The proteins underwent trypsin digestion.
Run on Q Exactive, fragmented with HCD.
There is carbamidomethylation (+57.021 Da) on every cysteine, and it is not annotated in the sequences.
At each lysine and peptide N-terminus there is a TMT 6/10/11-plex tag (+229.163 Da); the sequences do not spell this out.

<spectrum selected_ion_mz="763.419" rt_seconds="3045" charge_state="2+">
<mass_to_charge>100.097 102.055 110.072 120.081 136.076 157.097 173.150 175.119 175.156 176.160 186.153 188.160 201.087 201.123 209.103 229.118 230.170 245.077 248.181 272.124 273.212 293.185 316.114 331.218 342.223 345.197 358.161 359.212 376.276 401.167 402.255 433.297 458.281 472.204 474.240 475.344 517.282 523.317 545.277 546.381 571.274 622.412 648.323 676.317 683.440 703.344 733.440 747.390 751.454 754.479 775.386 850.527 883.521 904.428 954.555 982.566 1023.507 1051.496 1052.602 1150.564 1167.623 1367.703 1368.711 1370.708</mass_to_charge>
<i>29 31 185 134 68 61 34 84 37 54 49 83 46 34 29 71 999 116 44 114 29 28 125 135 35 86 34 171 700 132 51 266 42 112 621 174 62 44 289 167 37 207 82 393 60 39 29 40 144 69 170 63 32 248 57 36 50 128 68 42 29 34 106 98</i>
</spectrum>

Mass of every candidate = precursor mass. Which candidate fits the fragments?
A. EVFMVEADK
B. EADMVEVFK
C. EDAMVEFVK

C
The matched b and y ions number 5 for A, 11 for B and 15 for C.

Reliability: 0.99
Peak assignments:
376.276 y1+
475.344 y2+
622.412 y3+
751.454 y4+
850.527 y5+
1052.602 y7+
1167.623 y8+
359.212 b1+
474.240 b2+
545.277 b3+
676.317 b4+
775.386 b5+
904.428 b6+
1051.496 b7+
1150.564 b8+
733.440 y4-H2O+
331.218 a1+
517.282 a3+
648.323 a4+
747.390 a5+
1023.507 a7+
201.123 internal-VE-CO
229.118 internal-VE
102.055 Imm-E
120.081 Imm-F
230.170 cleaved tag